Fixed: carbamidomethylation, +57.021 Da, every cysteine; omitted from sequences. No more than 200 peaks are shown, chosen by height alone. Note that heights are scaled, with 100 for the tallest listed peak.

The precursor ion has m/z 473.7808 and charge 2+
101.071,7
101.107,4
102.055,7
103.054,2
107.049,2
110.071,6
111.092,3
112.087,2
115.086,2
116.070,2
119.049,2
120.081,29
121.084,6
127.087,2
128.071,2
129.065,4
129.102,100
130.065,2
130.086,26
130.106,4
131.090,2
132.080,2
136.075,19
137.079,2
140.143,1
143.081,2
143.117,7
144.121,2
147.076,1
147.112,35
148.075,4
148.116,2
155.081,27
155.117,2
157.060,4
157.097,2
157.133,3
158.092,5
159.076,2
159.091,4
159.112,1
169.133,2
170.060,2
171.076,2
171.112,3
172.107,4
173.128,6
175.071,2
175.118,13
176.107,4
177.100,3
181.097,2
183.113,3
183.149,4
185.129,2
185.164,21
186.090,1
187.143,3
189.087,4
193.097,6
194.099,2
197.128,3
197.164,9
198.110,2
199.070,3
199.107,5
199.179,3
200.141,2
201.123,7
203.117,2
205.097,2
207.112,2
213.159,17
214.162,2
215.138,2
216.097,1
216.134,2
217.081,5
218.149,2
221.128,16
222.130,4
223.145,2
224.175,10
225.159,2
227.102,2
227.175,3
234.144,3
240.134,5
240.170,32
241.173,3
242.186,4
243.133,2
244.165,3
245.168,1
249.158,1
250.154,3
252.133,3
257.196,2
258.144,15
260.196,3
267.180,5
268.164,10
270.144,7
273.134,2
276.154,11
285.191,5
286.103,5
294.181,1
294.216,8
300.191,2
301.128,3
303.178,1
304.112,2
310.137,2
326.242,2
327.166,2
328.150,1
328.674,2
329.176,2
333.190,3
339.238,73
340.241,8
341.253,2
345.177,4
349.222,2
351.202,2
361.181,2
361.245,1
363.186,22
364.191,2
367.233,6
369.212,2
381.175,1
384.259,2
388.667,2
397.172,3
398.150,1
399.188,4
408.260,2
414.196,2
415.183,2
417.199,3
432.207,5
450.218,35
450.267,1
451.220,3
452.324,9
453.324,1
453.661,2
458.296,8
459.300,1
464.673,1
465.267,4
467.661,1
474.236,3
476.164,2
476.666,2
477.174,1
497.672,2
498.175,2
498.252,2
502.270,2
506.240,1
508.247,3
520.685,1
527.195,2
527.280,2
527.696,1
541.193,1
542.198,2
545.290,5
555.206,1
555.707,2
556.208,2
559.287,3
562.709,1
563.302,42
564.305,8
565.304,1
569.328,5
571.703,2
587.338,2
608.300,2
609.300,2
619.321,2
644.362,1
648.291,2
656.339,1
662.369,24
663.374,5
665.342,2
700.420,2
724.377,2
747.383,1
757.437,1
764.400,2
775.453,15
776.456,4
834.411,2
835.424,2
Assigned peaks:
* 101.107 = imm(K)
* 102.055 = imm(E)
* 129.102 = y1-H2O
* 130.086 = y1-NH3
* 130.106 = y1-H2O isotope
* 131.090 = y1-NH3 isotope
* 147.112 = y1
* 148.116 = y1 isotope
* 172.107 = b1
* 240.170 = b4-H2O^2+
* 257.196 = a2
* 258.144 = y2-H2O
* 267.180 = b2-H2O
* 268.164 = b2-NH3
* 276.154 = y2
* 285.191 = b2
* 286.103 = int(SSE-H2O)
* 300.191 = int(VLS)
* 304.112 = int(SSE)
* 326.242 = int(LVL)
* 345.177 = y3-H2O
* 363.186 = y3
* 364.191 = y3 isotope
* 367.233 = b3-NH3
* 384.259 = b3
* 417.199 = int(LSSE)
* 432.207 = y4-H2O
* 450.218 = y4
* 451.220 = y4 isotope
* 465.267 = precursor-NH3^2+
* 545.290 = y5-H2O
* 563.302 = y5
* 564.305 = y5 isotope
* 565.304 = y5 2nd isotope
* 644.362 = y6-H2O
* 662.369 = y6
* 663.374 = y6 isotope
* 757.437 = y7-H2O
* 775.453 = y7
* 776.456 = y7 isotope
Leading candidate: (+43.01)-KLVLSSEK (confidence 90%)
Elemental formula: C41H75N11O14 | Intensity explained: 43% | Observed mass: 945.547 Da | Residues whose order the peaks leave open: none

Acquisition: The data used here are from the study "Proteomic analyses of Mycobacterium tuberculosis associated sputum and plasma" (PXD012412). The study covers Mycobacterium tuberculosis and Homo sapiens. Proteomic survey of sputum and blood plasma from people with active tuberculosis, latent tuberculosis and healthy individuals, aiming to find biomarkers that distinguish infection outcomes. Conditions of this sample: material: blood plasma; extract: FASP tryptic digest. Protein digestion was performed with trypsin. Mass spectrometer Q Exactive, fragmentation HCD.